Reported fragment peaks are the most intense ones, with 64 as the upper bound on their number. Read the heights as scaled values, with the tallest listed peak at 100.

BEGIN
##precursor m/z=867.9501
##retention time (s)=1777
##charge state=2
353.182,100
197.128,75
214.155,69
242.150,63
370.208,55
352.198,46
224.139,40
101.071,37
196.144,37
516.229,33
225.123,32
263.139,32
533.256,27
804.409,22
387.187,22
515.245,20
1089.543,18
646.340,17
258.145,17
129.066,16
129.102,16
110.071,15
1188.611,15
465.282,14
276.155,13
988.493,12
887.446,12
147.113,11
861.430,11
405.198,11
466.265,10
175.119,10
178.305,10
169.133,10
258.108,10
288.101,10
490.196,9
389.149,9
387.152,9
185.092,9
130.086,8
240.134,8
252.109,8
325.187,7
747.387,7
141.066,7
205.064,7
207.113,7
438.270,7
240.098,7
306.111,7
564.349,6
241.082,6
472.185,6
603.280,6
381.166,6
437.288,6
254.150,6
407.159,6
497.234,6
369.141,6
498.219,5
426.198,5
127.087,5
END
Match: QLQIVTTM(ox)GTIQEEK
Confidence in the match: 0.99
Calculated monoisotopic mass: 1733.8870 Da
Error: -0.8 ppm
Neutral mass: 1733.886 Da
Termini: one end was not made by the enzyme
Explained peaks: 101.071 is a1, 129.102 is y1-18, 130.086 is y1-17, 147.113 is y1, 205.064 is internal M(ox)G, 214.155 is a2, 224.139 is b2-18, 225.123 is b2-17, 240.098 is internal QE-18, 242.150 is b2, 258.108 is internal QE, 258.145 is y2-18, 276.155 is y2, 288.101 is internal TM(ox)G-18, 306.111 is internal TM(ox)G, 352.198 is b3-18, 353.182 is b3-17, 369.141 is internal QEE-18, 370.208 is b3, 387.152 is internal QEE, 387.187 is y3-18, 405.198 is y3, 407.159 is internal TTM(ox)G, 465.282 is b4-18, 466.265 is b4-17, 515.245 is y4-18, 516.229 is y4-17, 533.256 is y4, 564.349 is b5-18, 646.340 is y5, 747.387 is y6, 804.409 is y7, 887.446 is y8-64, 988.493 is y9-64, 1089.543 is y10-64, 1188.611 is y11-64

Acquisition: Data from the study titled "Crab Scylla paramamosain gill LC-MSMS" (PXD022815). Sample from Scylla paramamosain. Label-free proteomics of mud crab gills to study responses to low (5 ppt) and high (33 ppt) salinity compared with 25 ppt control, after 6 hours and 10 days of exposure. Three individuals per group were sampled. The protein sample was treated with trypsin for digestion. The mass spectrometer used was Orbitrap Fusion Lumos, with HCD as the fragmentation method.